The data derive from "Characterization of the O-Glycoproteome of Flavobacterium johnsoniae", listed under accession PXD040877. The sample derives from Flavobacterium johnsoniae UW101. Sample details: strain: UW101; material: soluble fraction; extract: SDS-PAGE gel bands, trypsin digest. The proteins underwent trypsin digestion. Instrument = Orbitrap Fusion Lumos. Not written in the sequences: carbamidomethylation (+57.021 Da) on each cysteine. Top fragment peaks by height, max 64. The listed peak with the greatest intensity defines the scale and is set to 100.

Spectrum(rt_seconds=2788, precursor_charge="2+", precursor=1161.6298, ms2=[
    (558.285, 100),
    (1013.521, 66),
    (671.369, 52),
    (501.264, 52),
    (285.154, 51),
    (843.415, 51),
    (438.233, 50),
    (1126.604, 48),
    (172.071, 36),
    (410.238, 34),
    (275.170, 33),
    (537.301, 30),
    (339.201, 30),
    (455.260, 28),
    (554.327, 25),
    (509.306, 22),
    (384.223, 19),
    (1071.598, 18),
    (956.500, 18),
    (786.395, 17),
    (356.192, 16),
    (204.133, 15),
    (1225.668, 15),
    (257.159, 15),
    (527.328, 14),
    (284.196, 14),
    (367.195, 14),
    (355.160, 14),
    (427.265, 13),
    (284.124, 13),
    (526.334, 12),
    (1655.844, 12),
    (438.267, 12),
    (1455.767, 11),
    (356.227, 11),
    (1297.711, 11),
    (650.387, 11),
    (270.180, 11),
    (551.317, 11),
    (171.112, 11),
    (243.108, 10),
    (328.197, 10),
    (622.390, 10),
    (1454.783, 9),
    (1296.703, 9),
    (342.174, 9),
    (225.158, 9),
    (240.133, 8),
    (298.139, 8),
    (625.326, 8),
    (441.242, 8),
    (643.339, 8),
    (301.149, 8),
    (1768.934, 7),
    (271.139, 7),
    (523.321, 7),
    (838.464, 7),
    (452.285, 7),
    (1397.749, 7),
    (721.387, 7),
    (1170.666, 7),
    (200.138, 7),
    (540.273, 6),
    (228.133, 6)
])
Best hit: GNLVAVISNGTAVLGLGDIGPEAGK
Certainty: 98%
Modifications: none | Formula: C101H172N28O34 | Mass error: -6.0 ppm | Explained intensity: 76% | Backbone bonds with an ion: 20 of 24 | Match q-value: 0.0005 | Protein: Malate dehydrogenase (Oxaloacetate-decarboxylating) (NADP(+))., Phosphate acetyltransferase (Fjoh_1651, A5FJD9) | Residues: 65-89 | Taxon: Flavobacterium johnsoniae | Observed mass: 2321.245 Da | Residues the ladder does not order: G1-N2, S8-N9, P21-E22, G24-K25
Fragment matches: 204.13: y2, 275.17: y3, 501.26: y5, 558.29: y6, 671.37: y7, 786.40: y8, 843.42: y9, 956.50: y10, 1013.52: y11, 1126.60: y12, 1225.67: y13, 1296.70: y14, 1397.75: y15, 1454.78: y16, 1655.84: y18, 1768.93: y19, 172.07: b2, 285.15: b3, 384.22: b4, 455.26: b5, 554.33: b6, 540.27: y6-18, 367.20: b4-17, 438.23: b5-17, 537.30: b6-17, 650.39: b7-17, 257.16: a3, 356.23: a4, 427.27: a5, 526.33: a6, 171.11: VA internal, 200.14: NL-28 internal, 228.13: NL internal, 270.18: VAV internal, 284.12: GPE internal, 284.20: LVA internal, 298.14: PEA internal, 355.16: GPEA internal, 1297.71: y14 M+1